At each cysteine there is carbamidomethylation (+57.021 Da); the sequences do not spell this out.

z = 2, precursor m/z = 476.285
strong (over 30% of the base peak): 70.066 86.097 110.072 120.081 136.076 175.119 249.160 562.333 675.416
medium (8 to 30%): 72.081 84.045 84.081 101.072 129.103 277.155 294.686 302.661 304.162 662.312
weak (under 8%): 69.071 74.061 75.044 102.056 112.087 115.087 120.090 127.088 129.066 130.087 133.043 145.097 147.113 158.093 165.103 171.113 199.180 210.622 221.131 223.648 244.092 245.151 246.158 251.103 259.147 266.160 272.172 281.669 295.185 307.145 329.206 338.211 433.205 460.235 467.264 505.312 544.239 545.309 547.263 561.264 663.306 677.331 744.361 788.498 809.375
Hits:
1. YIIGTTKR	high, 99%
Formula: C43H74N12O12; Calculated mass: 950.5549 Da; Matched intensity: 59%; Bonds covered: 5 of 7; Protein match: Adenylosuccinate synthetase (EmuJ_001056900, A0A068YL28); Protein's organism: Echinococcus multilocularis; Precursor neutral mass: 950.555 Da; Order taken from the database: T5-K7
Peak identities: 175.119 y1, 505.312 y4, 562.333 y5, 281.669 y5(2+), 675.416 y6, 338.211 y6(2+), 788.498 y7, 277.155 b2, 158.093 y1-NH3, 545.309 y5-NH3, 329.206 y6-H2O(2+), 259.147 b2-H2O, 249.160 a2, 171.113 int(IG), 74.061 imm T, 84.081 imm K-NH3, 86.097 imm L/I, 112.087 imm R-NH3, 136.076 imm Y

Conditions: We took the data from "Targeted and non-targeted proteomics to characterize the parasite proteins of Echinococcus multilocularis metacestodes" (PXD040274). Taxonomy: Echinococcus multilocularis. Recorded for this sample: material: metacestode vesicle tissue; method: nanoLC C18, Q Exactive, data-dependent label-free. Proteins were cut into peptides with trypsin. Tandem mass spectra were obtained by HCD.